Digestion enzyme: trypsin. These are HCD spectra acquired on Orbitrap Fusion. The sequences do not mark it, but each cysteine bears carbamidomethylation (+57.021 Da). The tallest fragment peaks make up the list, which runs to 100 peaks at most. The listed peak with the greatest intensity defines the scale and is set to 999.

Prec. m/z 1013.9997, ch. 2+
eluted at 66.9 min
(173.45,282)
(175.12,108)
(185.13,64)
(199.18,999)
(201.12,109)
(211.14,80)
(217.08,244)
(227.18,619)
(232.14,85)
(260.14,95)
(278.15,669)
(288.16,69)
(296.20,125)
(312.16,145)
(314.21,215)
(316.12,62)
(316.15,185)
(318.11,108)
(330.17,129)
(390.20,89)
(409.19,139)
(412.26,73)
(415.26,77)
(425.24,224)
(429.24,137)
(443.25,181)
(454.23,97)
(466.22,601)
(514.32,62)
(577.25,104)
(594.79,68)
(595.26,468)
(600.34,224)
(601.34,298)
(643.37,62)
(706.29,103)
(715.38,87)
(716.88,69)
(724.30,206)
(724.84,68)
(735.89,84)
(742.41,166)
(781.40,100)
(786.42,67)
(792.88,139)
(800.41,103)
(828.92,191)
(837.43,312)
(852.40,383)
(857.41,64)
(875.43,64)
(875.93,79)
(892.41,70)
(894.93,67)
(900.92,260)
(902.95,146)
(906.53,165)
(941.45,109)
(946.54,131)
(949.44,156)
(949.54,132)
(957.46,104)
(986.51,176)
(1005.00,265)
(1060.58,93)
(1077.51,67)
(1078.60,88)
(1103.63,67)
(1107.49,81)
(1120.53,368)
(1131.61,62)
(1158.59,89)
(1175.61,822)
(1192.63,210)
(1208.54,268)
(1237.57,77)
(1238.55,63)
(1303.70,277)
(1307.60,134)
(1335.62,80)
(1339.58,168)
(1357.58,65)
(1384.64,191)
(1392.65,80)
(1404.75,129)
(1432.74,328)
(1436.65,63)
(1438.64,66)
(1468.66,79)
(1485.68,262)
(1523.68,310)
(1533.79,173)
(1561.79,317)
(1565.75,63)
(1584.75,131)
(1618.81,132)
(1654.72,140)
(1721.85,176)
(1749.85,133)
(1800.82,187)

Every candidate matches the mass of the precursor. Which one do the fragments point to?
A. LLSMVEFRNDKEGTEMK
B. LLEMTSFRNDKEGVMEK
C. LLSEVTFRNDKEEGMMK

LLSEVTFRNDKEEGMMK (C).

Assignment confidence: 99%
Peak annotations: a2 at 199.18; internal LS at 201.12; internal SE at 217.08; b2 at 227.18; y2-18 at 260.14; y2 at 278.15; b3-18 at 296.20; internal LSE-18 at 312.16; b3 at 314.21; internal EEG at 316.12; internal SEV at 316.15; internal EGM at 318.11; internal LSE at 330.17; y3 at 409.19; a4 at 415.26; b4-18 at 425.24; internal LSEV at 429.24; b4 at 443.25; y4 at 466.22; y5-18 at 577.25; y5 at 595.26; b6 at 643.37; y6-18 at 706.29; b12^2+ at 716.88; y6 at 724.30; b13^2+ at 781.40; y13^2+ at 792.88; y7 at 852.40; y14^2+ at 857.41; b15^2+ at 875.43; b15^2+ iso1 at 875.93; y15-17^2+ at 892.41; y15^2+ at 900.92; b8 at 946.54; y16^2+ at 957.46; precursor-18^2+ at 1005.00; b9 at 1060.58; b10-17 at 1158.59; b10 at 1175.61; y10 at 1237.57; b11 at 1303.70; y11 at 1384.64; a12 at 1404.75; b12 at 1432.74; y12-17 at 1468.66; y12 at 1485.68; a13 at 1533.79; b13 at 1561.79; y13 at 1584.75; b14 at 1618.81; a15 at 1721.85; b15 at 1749.85; y15 at 1800.82